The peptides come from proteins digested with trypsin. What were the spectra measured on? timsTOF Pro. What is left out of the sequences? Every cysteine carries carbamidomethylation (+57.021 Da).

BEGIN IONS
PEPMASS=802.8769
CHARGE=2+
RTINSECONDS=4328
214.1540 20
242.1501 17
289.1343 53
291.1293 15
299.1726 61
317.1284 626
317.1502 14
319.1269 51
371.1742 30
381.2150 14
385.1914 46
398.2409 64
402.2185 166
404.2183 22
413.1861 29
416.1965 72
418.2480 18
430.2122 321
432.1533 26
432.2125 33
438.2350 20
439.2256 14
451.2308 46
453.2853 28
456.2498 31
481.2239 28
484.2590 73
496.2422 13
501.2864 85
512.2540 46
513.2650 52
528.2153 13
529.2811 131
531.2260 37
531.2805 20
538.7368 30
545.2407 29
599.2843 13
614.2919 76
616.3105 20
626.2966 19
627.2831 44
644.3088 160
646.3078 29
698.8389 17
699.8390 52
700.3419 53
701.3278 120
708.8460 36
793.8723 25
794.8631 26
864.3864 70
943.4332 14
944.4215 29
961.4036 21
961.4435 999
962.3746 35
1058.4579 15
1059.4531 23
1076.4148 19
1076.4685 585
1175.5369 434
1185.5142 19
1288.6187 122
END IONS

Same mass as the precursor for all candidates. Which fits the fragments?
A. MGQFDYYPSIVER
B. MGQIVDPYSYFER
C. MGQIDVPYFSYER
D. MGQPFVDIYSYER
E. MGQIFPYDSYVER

B - MGQIVDPYSYFER. Matched b and y ions by option: 3 for A, 15 for B, 11 for C, 3 for D and 5 for E.

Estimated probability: 0.99
Annotation:
m/z 214.1540: int(QI-CO)
m/z 242.1501: int(QI)
m/z 289.1343: a3
m/z 299.1726: int(GQI)
m/z 317.1284: b3
m/z 398.2409: int(GQIV)
m/z 402.2185: a4
m/z 413.1861: b4-NH3
m/z 430.2122: b4
m/z 451.2308: y3
m/z 481.2239: y7^2
m/z 501.2864: a5
m/z 512.2540: b5-NH3
m/z 529.2811: b5
m/z 538.7368: y8^2
m/z 614.2919: y4
m/z 616.3105: a6
m/z 626.2966: b6-H2O
m/z 627.2831: b6-NH3
m/z 644.3088: b6
m/z 699.8390: y11-H2O^2
m/z 700.3419: y11-H2O^2 M+1
m/z 701.3278: y5
m/z 708.8460: y11^2
m/z 793.8723: parent-H2O^2
m/z 864.3864: y6
m/z 943.4332: y7-H2O
m/z 944.4215: y7-NH3
m/z 961.4435: y7
m/z 1058.4579: y8-H2O
m/z 1059.4531: y8-NH3
m/z 1076.4685: y8
m/z 1175.5369: y9
m/z 1288.6187: y10